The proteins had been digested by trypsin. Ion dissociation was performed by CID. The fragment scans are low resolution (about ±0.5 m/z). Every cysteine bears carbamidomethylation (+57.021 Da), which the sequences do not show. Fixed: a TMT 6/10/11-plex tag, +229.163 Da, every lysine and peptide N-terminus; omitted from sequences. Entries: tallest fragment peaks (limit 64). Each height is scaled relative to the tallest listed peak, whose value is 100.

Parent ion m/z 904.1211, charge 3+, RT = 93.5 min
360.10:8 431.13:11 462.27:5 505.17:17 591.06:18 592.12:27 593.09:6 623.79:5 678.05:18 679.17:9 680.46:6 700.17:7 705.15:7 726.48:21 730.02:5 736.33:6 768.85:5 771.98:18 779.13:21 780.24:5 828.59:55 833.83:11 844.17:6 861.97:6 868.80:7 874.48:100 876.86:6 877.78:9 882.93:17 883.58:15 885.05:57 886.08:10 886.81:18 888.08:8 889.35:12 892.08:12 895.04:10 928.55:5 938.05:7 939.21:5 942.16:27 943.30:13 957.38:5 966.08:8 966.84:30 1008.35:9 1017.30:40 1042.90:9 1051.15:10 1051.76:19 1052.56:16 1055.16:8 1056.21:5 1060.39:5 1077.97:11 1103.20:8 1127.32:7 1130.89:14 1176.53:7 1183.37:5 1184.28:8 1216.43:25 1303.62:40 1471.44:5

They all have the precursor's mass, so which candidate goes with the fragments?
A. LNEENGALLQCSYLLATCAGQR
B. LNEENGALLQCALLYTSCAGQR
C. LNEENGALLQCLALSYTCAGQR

Candidate B.

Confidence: 99%
Assignments:
| m/z | ion |
|---|---|
| 360.10 | y3 |
| 431.13 | y4 |
| 591.06 | y5 |
| 678.05 | y6 |
| 679.17 | y6 13C |
| 700.17 | y12^2 |
| 736.33 | b11^2 |
| 771.98 | b12^2 |
| 779.13 | y7 |
| 780.24 | y7 13C |
| 828.59 | b13^2 |
| 877.78 | y15^2 |
| 885.05 | b14^2 |
| 942.16 | y8 |
| 943.30 | y8 13C |
| 966.84 | b15^2 |
| 1017.30 | b16^2 |
| 1055.16 | y9 |
| 1056.21 | y9 13C |
| 1060.39 | b17^2 |
| 1127.32 | y20^2 |
| 1183.37 | b9 |
| 1184.28 | y21^2 |
| 1471.44 | b11 |